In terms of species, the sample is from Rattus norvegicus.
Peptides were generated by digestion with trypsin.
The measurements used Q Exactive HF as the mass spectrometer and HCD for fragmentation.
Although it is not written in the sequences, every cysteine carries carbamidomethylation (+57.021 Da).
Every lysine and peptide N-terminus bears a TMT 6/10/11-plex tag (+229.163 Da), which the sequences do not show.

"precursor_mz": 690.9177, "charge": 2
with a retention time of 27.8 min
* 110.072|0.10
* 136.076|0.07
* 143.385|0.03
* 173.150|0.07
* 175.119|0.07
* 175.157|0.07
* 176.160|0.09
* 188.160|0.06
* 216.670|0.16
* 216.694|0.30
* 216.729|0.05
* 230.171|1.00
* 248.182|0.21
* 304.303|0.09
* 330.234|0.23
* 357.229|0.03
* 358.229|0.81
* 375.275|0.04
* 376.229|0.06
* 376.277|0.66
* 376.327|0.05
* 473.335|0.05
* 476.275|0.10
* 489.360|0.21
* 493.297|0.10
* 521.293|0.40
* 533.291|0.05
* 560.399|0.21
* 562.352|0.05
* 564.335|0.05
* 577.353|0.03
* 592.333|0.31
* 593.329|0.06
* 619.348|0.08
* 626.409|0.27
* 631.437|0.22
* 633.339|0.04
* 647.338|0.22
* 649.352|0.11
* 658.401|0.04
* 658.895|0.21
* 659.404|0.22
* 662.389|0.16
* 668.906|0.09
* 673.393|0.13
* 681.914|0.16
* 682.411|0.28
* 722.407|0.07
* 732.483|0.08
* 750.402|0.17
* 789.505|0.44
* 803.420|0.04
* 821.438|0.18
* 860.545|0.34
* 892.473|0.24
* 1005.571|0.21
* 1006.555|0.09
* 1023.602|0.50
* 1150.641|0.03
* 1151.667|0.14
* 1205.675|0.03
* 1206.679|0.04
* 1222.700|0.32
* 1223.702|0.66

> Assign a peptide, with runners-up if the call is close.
{"QYAGTAALK": "99%"}

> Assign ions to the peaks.
136.076 = Y immonium, 230.171 = intact tag, 330.234 = a1, 358.229 = b1, 376.277 = y1, 489.360 = y2, 493.297 = a2, 521.293 = b2, 560.399 = y3, 564.335 = a3, 592.333 = b3, 631.437 = y4, 649.352 = b4, 681.914 = precursor-H2O++, 682.411 = precursor-NH3++, 722.407 = a5, 732.483 = y5, 750.402 = b5, 789.505 = y6, 803.420 = b6-H2O, 821.438 = b6, 860.545 = y7, 892.473 = b7, 1005.571 = b8, 1023.602 = y8

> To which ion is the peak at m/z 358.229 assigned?
m/z 358.229 is assigned as b1, that is, the first residue (Q), charge 1+.